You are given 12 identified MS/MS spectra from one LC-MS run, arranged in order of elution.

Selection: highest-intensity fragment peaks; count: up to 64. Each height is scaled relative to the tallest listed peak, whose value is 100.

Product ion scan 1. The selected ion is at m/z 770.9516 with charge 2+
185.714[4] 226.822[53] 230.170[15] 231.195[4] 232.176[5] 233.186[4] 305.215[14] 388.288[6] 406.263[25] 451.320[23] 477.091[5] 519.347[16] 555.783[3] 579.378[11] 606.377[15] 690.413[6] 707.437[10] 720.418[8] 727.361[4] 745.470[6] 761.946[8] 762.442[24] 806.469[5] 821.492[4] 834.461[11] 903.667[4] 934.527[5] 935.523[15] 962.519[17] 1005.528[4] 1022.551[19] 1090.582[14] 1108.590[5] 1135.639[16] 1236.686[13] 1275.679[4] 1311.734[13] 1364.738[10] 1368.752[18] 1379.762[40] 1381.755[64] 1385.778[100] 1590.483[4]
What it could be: {"(tmtpro)-TLSGGNQQK(tmtpro)": 0.99}
Matched intensity: 41%
Peak labels: tag ion (305.215) | b1 (406.263) | y1 (451.320) | b2 (519.347) | y2 (579.378) | b3 (606.377) | y3-NH3 (690.413) | y3 (707.437) | b5 (720.418) | prec-H2O^2 (761.946) | prec-NH3^2 (762.442) | a6 (806.469) | b6 (834.461) | a7 (934.527) | y6 (935.523) | b7 (962.519) | y7-NH3 (1005.528) | y7 (1022.551) | b8 (1090.582) | y8 (1135.639)

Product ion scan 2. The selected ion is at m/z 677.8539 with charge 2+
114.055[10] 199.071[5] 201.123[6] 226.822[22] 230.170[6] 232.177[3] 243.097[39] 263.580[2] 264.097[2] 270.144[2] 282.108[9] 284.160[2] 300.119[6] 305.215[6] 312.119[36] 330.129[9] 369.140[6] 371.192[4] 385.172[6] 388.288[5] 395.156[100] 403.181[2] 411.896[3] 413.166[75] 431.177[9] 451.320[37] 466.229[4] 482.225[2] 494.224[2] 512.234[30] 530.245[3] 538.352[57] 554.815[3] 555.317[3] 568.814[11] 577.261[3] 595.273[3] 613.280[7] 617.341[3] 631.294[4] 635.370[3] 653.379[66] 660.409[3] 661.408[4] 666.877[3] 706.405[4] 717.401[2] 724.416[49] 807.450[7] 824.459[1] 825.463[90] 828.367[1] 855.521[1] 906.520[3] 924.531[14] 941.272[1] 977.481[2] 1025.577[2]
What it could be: {"(ac)-AESTVTADSK(tmtpro)": 0.99}
Matched intensity: 71%
Peak labels: b1 (114.055) | internal TV (201.123) | b2 (243.097) | tag ion (305.215) | b3-H2O (312.119) | b3 (330.129) | a4 (403.181) | b4-H2O (413.166) | b4 (431.177) | y1 (451.320) | b5-H2O (512.234) | b5 (530.245) | y2 (538.352) | b6-H2O (613.280) | b6 (631.294) | y3-H2O (635.370) | y3 (653.379) | y4-H2O (706.405) | y4 (724.416) | y5-H2O (807.450) | y5 (825.463) | y6-H2O (906.520) | y6 (924.531) | y7 (1025.577)

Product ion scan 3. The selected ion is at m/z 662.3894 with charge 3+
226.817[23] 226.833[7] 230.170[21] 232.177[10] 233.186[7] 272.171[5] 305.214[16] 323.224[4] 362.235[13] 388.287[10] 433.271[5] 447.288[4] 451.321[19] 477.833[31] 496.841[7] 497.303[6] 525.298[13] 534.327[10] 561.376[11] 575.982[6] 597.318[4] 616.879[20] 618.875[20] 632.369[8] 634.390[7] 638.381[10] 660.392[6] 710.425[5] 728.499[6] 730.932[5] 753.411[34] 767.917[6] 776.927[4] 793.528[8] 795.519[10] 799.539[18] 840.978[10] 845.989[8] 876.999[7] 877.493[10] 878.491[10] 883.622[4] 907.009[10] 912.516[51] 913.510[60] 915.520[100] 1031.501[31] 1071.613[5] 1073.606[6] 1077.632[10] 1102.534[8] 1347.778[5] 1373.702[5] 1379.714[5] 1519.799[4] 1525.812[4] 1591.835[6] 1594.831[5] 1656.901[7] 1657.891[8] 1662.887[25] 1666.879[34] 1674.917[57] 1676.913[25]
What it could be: {"(tmtpro)-GYLDYDAK(tmtpro)K(tmtpro)": 0.99}
Matched intensity: 24%
Peak labels: tag ion (305.214) | b1 (362.235) | y1 (451.321) | y3^2 (477.833) | a2 (497.303) | b2 (525.298) | y5^2 (616.879) | b3 (638.381) | y7^2 (730.932) | b4 (753.411) | b8^2 (767.917) | y2 (883.622) | b6 (1031.501) | b7 (1102.534) | y6 (1347.778)

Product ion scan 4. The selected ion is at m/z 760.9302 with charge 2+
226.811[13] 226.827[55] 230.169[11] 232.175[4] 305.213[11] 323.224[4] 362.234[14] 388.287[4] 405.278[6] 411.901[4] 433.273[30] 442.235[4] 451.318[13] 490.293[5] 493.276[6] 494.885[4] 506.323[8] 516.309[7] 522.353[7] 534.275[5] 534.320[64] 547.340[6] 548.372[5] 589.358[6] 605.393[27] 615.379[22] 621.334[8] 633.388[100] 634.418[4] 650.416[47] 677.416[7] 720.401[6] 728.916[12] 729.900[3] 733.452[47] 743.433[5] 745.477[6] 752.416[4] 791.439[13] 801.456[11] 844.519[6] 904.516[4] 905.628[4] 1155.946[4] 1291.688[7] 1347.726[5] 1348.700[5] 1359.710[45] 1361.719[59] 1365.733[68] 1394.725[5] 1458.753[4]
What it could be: {"(tmtpro)-GMQVALGTNAVR": 0.90}
Matched intensity: 9%
Peak labels: tag ion (305.213) | b1 (362.234) | b2 (493.276) | b3 (621.334) | b4 (720.401) | prec-NH3^2 (752.416) | b5 (791.439) | y8 (801.456) | b6 (904.516)

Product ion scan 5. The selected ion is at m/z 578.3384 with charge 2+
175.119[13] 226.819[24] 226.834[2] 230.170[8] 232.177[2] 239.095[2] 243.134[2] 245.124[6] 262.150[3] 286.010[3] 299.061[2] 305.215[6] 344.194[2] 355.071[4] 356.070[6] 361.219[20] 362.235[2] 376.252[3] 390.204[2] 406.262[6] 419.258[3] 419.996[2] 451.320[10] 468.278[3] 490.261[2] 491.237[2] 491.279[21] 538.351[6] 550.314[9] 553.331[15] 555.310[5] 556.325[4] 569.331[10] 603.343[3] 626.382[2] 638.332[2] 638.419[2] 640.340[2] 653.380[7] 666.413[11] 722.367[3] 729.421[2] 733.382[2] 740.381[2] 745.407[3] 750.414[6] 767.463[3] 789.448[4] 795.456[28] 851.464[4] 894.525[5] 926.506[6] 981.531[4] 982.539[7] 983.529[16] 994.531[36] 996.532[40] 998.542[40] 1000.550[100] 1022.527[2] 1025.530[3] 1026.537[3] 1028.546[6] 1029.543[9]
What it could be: {"(tmtpro)-TFLEVSR": 0.99}
Matched intensity: 26%
Peak labels: y1 (175.119) | y2-NH3 (245.124) | y2 (262.150) | tag ion (305.215) | y3-NH3 (344.194) | y3 (361.219) | internal FLE (390.204) | b1 (406.262) | y4 (490.261) | b2 (553.331) | prec-H2O^2 (569.331) | y5 (603.343) | a3 (638.419) | b3 (666.413) | y6-NH3 (733.382) | y6 (750.414) | a4 (767.463) | b4 (795.456) | b5 (894.525)

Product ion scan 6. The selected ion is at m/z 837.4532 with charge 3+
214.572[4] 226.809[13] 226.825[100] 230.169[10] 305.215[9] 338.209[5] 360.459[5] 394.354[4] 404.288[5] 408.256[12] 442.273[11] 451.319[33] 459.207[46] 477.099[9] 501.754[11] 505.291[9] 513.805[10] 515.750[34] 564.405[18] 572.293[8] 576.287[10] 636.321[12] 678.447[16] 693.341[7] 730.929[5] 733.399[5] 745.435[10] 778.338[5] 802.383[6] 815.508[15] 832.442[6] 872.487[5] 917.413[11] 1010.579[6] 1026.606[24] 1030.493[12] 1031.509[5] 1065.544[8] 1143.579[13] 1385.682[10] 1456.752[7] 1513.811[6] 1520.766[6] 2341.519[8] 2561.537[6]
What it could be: {"(tmtpro)-HNMDDILQNVPNHNIK(tmtpro)": 0.99}
Matched intensity: 56%
Peak labels: tag ion (305.215) | y4^2 (408.256) | b1 (442.273) | y1 (451.319) | b5^2 (459.207) | y6-NH3^2 (505.291) | y6^2 (513.805) | b6^2 (515.750) | y2 (564.405) | b7^2 (572.293) | internal PNHNI (576.287) | b8^2 (636.321) | y3 (678.447) | b9^2 (693.341) | b4 (802.383) | y4 (815.508) | b5 (917.413) | y6 (1026.606) | b6 (1030.493) | b7 (1143.579) | b9 (1385.682)

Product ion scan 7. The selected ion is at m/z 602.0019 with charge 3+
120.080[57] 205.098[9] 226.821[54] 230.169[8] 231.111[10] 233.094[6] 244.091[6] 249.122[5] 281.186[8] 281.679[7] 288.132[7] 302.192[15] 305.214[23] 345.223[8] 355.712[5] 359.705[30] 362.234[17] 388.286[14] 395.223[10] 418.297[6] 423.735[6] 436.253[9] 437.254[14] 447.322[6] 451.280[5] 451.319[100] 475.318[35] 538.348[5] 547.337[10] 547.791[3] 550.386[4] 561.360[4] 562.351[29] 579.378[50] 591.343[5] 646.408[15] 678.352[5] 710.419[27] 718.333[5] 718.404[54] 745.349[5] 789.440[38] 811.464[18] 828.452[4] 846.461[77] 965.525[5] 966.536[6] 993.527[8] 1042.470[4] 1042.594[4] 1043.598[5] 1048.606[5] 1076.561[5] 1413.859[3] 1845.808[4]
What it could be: {"(tmtpro)-GLQDAGFTMQK(tmtpro)": 0.99}
Matched intensity: 67%
Peak labels: immonium F (120.080) | internal GF (205.098) | internal FT-H2O (231.111) | internal TM (233.094) | internal QD (244.091) | internal FT (249.122) | y2-NH3^2 (281.679) | tag ion (305.214) | y3^2 (355.712) | b1 (362.234) | a2 (447.322) | y1 (451.319) | b2 (475.318) | y2-NH3 (562.351) | y2 (579.378) | y3 (710.419) | b4 (718.404) | b5 (789.440) | y4 (811.464) | b6-H2O (828.452) | b6 (846.461) | b7 (993.527) | b8-H2O (1076.561)

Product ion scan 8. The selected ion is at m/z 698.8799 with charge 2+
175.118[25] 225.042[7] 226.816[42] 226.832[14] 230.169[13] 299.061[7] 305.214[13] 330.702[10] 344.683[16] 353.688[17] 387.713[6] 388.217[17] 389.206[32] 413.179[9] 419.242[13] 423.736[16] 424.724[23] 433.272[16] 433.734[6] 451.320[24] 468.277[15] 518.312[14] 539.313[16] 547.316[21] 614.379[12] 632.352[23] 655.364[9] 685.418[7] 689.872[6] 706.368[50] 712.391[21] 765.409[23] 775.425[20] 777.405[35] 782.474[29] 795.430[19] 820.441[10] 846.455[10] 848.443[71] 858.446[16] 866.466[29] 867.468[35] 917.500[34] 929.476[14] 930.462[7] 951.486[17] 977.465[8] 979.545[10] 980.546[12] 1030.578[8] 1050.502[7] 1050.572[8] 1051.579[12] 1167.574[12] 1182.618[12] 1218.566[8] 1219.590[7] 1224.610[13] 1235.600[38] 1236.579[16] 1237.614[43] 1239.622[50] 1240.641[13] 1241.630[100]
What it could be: {"(tmtpro)-YAPEWLASR": 0.90}
Matched intensity: 13%
Peak labels: y1 (175.118) | tag ion (305.214) | b1 (468.277) | b2 (539.313) | y5 (632.352) | prec-H2O^2 (689.872) | b4 (765.409) | y7 (858.446) | y8 (929.476) | b5 (951.486)
Probable co-eluting peptide: (tmtpro)-QGTDAAMALAM(ox)GHVMLR, 3+, precursor 698.36. Ions: y3 (419.242) | y4 (518.312) | b4 (706.368) | y6 (712.391) | b5 (777.405) | b6 (848.443) | y8 (930.462)

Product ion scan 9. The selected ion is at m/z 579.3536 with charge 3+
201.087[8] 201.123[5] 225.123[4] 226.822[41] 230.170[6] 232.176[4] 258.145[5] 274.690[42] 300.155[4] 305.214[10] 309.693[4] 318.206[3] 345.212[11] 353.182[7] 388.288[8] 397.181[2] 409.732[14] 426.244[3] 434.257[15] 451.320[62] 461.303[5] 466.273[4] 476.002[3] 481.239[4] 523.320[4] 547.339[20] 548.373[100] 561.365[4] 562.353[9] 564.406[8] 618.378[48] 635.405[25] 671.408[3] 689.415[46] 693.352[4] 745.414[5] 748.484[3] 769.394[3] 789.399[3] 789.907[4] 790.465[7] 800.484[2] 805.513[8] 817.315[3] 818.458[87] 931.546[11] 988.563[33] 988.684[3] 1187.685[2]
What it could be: {"(tmtpro)-EIAAELGLSPK(tmtpro)": 0.99}
Matched intensity: 76%
Peak labels: internal AE (201.087) | internal LS (201.123) | internal GLS (258.145) | y2^2 (274.690) | internal ELG (300.155) | tag ion (305.214) | y3-NH3^2 (309.693) | y3^2 (318.206) | b1 (434.257) | y1 (451.320) | b2 (547.339) | y2 (548.373) | b3 (618.378) | y3 (635.405) | b4-H2O (671.408) | b4 (689.415) | y4 (748.484) | a5 (790.465) | y5 (805.513) | b5 (818.458) | b6 (931.546) | b7 (988.563)

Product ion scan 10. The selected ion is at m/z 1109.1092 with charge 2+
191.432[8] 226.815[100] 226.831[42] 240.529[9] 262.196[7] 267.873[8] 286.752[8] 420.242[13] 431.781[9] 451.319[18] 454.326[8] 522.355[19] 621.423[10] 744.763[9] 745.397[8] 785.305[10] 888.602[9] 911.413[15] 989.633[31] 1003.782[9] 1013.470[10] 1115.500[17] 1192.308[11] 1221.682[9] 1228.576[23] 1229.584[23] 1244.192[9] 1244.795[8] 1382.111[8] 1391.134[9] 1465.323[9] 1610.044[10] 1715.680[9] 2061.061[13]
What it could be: {"(tmtpro)-DGTMSDFGIPASIVAK(tmtpro)": 0.90}
Matched intensity: 32%
Peak labels: b1 (420.242) | y1 (451.319) | y2 (522.355) | y3 (621.423) | b6 (911.413) | y7 (989.633) | b8 (1115.500) | b9 (1228.576) | b9 13C (1229.584)

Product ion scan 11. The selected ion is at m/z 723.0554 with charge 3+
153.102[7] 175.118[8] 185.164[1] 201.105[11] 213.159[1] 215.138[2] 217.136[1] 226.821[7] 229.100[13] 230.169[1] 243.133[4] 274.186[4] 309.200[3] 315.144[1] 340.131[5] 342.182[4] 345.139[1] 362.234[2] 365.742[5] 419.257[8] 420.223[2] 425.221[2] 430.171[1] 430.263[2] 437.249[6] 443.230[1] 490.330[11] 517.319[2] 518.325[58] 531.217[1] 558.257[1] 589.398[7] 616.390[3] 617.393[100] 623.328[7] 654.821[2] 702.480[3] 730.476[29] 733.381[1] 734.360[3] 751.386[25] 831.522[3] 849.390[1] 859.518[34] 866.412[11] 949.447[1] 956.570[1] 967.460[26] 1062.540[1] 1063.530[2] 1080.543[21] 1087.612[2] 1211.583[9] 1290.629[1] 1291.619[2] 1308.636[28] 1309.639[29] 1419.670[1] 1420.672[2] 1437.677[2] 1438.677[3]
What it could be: {"(tmtpro)-GGVVIEPMLTDQWYVR": 0.99}
Matched intensity: 92%
Peak labels: y1 (175.118) | internal VI-CO (185.164) | internal PM-CO (201.105) | internal VI (213.159) | internal LT (215.138) | internal PM (229.100) | internal IE (243.133) | y2 (274.186) | internal QW (315.144) | internal PML (342.182) | internal TDQ (345.139) | b1 (362.234) | b2 (419.257) | y3-NH3 (420.223) | internal DQW (430.171) | y3 (437.249) | internal PMLT (443.230) | a3 (490.330) | b3 (518.325) | internal TDQW (531.217) | internal PMLTD (558.257) | a4 (589.398) | b4 (617.393) | y4 (623.328) | y10^2 (654.821) | a5 (702.480) | b5 (730.476) | y5-NH3 (734.360) | y5 (751.386) | a6 (831.522) | y6-NH3 (849.390) | b6 (859.518) | y6 (866.412) | y7-H2O (949.447) | b7 (956.570) | y7 (967.460) | y8-H2O (1062.540) | y8 (1080.543) | b8 (1087.612) | y9 (1211.583) | y10-H2O (1290.629) | y10-NH3 (1291.619) | y10 (1308.636) | y10 13C (1309.639) | y11-H2O (1419.670) | y11-H2O 13C (1420.672) | y11 (1437.677) | y11 13C (1438.677)

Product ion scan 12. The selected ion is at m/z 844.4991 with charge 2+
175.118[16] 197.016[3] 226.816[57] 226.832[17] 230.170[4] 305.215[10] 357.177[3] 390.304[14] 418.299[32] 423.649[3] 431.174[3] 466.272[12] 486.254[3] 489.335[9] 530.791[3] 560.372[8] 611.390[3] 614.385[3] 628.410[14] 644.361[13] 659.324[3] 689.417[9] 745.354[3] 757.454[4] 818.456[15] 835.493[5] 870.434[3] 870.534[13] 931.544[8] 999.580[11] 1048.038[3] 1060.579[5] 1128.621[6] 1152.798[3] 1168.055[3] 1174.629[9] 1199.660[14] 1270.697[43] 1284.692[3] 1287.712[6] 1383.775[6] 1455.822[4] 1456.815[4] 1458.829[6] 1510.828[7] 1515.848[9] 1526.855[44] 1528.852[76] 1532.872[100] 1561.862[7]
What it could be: {"(tmtpro)-IAAEEIENLLLR": 0.99}
Matched intensity: 40%
Peak labels: y1 (175.118) | tag ion (305.215) | internal IEN (357.177) | a1 (390.304) | b1 (418.299) | b2 (489.335) | b3 (560.372) | y5-NH3 (611.390) | y5 (628.410) | b4 (689.417) | y6 (757.454) | b5 (818.456) | prec-H2O^2 (835.493) | y7 (870.534) | b6 (931.544) | y8 (999.580) | b7 (1060.579) | y9 (1128.621) | b8 (1174.629) | y10 (1199.660) | y11 (1270.697) | b9 (1287.712) | b10-NH3 (1383.775)

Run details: Enzymatic digestion was performed using trypsin. The spectra were recorded on Orbitrap Fusion Lumos.